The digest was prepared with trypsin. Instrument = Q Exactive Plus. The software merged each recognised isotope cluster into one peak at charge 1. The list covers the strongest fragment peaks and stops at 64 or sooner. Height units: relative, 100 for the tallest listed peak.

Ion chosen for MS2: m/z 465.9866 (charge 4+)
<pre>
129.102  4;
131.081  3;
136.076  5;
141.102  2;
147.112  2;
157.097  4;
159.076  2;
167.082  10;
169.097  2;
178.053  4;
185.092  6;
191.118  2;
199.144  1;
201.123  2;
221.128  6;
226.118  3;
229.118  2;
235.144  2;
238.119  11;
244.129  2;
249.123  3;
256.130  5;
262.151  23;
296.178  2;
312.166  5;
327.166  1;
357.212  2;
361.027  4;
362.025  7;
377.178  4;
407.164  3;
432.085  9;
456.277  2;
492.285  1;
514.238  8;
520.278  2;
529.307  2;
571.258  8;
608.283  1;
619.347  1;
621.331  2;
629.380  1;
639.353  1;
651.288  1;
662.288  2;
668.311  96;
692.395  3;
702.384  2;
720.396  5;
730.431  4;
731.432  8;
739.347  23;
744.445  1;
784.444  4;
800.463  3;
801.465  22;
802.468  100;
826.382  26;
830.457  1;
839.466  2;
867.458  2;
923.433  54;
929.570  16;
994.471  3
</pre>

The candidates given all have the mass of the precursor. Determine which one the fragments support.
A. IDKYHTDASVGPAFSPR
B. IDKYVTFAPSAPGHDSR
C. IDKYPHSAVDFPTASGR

IDKYVTFAPSAPGHDSR, labeled B.

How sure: 0.99
Matched peaks: internal SA-CO 131.081, immonium Y 136.076, internal AP-CO 141.102, internal PS-CO 157.097, internal SA 159.076, internal PS-H2O 167.082, internal AP 169.097, internal PS 185.092, a2 201.123, internal TF-CO 221.128, internal APG 226.118, b2 229.118, internal APS-H2O 238.119, internal DK 244.129, internal TF 249.123, internal APS 256.130, y2 262.151, internal APSA 327.166, b3 357.212, y3 377.178, internal PGHD 407.164, a4 492.285, y4 514.238, b4 520.278, y5 571.258, b5 619.347, y6-NH3 651.288, y6 668.311, a6 692.395, b6-H2O 702.384, b6 720.396, y7 739.347, y8 826.382, a7 839.466, b7 867.458, y9 923.433, y10 994.471